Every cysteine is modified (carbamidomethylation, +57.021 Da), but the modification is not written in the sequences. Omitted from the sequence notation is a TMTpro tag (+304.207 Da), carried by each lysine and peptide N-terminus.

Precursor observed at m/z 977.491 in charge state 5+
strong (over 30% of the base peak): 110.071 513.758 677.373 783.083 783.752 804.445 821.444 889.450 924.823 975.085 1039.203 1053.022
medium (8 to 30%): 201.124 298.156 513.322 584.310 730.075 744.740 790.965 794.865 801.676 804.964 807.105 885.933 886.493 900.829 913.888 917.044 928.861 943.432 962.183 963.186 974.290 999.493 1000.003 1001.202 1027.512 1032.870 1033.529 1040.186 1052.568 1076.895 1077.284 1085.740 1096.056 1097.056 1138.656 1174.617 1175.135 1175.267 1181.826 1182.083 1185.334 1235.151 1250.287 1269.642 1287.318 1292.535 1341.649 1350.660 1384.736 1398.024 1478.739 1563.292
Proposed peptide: TGEKPNGSVEPERELDLPVDLDDISEADLDHPDLFQNR (low)
Measured neutral mass: 4882.419 Da
Fragment matches: 677.373: y5, 889.450: y7, 513.758: y8^2, 804.445: b10^2, 744.740: b15^3, 783.083: b16^3, 962.183: b21^3, 110.071: imm H

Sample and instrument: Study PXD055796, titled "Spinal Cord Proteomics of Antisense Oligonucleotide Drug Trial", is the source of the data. The sample originates from Homo sapiens. The protease used was trypsin. Measured on Orbitrap Astral (HCD).